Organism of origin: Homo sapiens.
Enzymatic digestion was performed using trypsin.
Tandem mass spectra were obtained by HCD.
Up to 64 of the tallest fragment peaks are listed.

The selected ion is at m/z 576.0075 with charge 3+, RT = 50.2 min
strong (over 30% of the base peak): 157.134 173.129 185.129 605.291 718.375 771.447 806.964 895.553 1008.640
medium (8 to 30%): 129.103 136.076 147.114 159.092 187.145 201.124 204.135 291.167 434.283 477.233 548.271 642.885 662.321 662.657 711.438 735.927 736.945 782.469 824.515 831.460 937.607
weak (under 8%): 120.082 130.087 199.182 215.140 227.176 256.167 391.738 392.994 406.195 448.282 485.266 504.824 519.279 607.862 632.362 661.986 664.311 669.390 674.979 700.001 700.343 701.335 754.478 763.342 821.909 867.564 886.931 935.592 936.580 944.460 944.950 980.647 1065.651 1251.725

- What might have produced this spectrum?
  (+42.01)-AAKEVKLLLLGAGESGK, 0.99

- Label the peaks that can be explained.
  y1-18: 129.10
y1-17: 130.09
y1: 147.11
y2: 204.14
y3: 291.17
b7^2: 391.74
b8^2: 448.28
y5: 477.23
b9^2: 504.82
y6: 548.27
y7: 605.29
y13^2: 642.89
b6: 669.39
y8-17: 701.34
y8: 718.38
a7: 754.48
b7: 782.47
y9: 831.46
a8: 867.56
b8: 895.55
a9: 980.65
b9: 1008.64

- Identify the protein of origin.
  Guanine nucleotide-binding protein G(i) subunit alpha-3 (GNAI3, P08754), residues 30 to 46.

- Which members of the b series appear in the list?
  b6, b7, b8 and b9.